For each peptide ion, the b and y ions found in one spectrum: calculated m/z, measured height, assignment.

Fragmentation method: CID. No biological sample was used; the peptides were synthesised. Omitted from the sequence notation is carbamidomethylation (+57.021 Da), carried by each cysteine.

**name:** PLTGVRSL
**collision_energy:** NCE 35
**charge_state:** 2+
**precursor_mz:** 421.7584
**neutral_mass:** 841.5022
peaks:
211.144 <27> (b2)
219.134 <1> (y2)
312.192 <10> (b3)
356.211 <8> (b7²⁺)
369.213 <2> (b4)
375.235 <4> (y3)
468.282 <1> (b5)
474.303 <4> (y4)
531.325 <19> (y5)
632.373 <100> (y6)
711.415 <2> (b7)
745.457 <8> (y7)
$$$$

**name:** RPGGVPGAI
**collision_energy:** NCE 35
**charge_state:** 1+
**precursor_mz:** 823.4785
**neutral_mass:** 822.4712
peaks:
254.161 <52> (b2)
260.160 <2> (y3)
311.183 <16> (b3)
357.213 <69> (y4)
368.204 <20> (b4)
456.282 <3> (y5)
467.272 <51> (b5)
513.303 <1> (y6)
564.325 <2> (b6)
570.325 <3> (y7)
621.347 <21> (b7)
667.377 <46> (y8)
692.384 <100> (b8)
$$$$

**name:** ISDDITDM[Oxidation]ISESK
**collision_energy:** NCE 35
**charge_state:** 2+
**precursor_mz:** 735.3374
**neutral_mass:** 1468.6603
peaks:
234.145 <7> (y2)
316.150 <3> (b3)
363.187 <6> (y3)
413.187 <4> (y7²⁺)
431.177 <23> (b4)
450.219 <29> (y4)
544.261 <17> (b5)
563.304 <10> (y5)
635.279 <5> (y11²⁺)
645.309 <4> (b6)
678.795 <10> (y12²⁺)
710.339 <13> (y6)
760.336 <7> (b7)
825.366 <28> (y7)
907.371 <7> (b8)
926.414 <100> (y8)
1020.455 <18> (b9)
1039.498 <17> (y9)
1107.487 <6> (b10)
1154.525 <11> (y10)
1236.530 <13> (b11)
1269.552 <19> (y11)
1323.562 <5> (b12)
1356.583 <7> (y12)
$$$$